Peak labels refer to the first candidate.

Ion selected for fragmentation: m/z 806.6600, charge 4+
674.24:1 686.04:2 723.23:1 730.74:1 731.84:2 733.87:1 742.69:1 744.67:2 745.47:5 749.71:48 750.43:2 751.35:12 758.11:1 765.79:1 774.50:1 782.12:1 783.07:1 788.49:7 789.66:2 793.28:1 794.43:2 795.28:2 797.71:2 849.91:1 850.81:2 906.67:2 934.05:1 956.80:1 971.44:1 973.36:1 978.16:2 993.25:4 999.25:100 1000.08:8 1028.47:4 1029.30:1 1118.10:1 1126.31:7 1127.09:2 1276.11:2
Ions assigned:
- 999.25: y26+++
- 751.35: y19+++
- 1126.31: y19++
- 1276.11: y22++
Likeliest peptide: TQPM(ox)SIVAEPVNEDYSNYKKPSIELLNK
Match probability: 0.90
Competing matches: -
Calculated monoisotopic mass: 3222.6118 Da
Intensity explained: 50%
Backbone bonds with an ion: 3 of 27
Observed mass: 3222.611 Da

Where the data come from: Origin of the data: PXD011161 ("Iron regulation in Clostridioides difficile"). Derived from Clostridioides difficile 050-P50-2011. Sample conditions: material: cells (cytoplasmic proteome); genotype: wild type; treatment: low iron; dose: 0.2 µM iron; time: exponential growth phase; medium: Clostridium difficile minimal medium (CDMM). The proteins were cleaved with trypsin. Instrument: LTQ Orbitrap Elite, CID. Fragment masses are of low resolution, good to about 0.5 m/z.